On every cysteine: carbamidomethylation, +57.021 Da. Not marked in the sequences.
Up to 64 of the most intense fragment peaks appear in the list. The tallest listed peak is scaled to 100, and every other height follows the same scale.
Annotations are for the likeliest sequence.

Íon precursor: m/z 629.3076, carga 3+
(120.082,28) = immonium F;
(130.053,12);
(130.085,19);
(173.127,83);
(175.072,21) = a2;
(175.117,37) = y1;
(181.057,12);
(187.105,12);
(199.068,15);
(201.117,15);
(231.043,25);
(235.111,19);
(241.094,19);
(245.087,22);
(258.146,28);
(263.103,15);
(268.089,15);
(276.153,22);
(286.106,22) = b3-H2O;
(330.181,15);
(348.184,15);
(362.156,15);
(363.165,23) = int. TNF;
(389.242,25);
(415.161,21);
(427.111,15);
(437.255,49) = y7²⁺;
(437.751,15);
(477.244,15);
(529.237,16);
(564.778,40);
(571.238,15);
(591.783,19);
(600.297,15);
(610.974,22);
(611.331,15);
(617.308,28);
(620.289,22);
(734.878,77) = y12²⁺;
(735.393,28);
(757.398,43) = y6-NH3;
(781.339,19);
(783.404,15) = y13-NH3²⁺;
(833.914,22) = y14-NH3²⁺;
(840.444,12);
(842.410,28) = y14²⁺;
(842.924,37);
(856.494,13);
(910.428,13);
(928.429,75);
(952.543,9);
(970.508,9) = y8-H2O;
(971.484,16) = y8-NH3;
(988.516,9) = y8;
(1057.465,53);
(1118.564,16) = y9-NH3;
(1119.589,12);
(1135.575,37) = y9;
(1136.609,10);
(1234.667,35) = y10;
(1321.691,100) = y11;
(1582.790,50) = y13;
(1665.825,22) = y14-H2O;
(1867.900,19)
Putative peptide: DSTNFSVFDVSENLRR
Confidence: 99%
Other candidates: none in contention
Backbone bonds with an ion: 9 of 15; Measured neutral mass: 1884.901 Da; Order taken from the database: D1-S2, V10-R15

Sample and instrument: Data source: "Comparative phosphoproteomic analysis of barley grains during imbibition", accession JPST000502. Experimental condition: organism: Hordeum vulgare; strain: Golden Promise; material: embryo; extract: phosphopeptide enrichment (HAMMOC, titania). Protease: trypsin. The peptides were measured on TripleTOF 5600.